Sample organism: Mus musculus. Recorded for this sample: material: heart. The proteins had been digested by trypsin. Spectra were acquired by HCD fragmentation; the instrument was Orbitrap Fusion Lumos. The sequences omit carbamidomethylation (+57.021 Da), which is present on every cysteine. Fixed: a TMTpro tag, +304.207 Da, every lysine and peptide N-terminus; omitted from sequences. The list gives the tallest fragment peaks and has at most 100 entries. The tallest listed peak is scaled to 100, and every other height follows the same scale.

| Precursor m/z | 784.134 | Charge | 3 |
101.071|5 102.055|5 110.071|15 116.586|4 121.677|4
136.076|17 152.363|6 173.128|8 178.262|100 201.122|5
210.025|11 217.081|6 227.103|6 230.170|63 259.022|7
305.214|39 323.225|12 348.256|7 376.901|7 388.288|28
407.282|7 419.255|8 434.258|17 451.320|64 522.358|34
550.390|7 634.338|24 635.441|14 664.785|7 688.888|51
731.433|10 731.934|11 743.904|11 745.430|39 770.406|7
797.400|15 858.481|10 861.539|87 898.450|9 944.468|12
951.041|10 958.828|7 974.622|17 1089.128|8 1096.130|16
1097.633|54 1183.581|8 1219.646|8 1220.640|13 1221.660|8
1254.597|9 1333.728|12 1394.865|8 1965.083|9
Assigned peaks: 451.320 (y1+) | 522.358 (y2+) | 635.441 (y3+) | 861.539 (y5+) | 974.622 (y6+) | 434.258 (b1+) | 634.338 (b3+) | 797.400 (b4+) | 944.468 (b5+) | 688.888 (b6++) | 745.430 (b7++) | 858.481 (b9++) | 227.103 (internal PE) | 102.055 (imm(E)) | 136.076 (imm(Y)) | 305.214 (whole tag)
Best match: EAEYFKLPELAK (99%)
Calculated monoisotopic mass: 2349.3766 Da | Share of listed intensity explained: 46% | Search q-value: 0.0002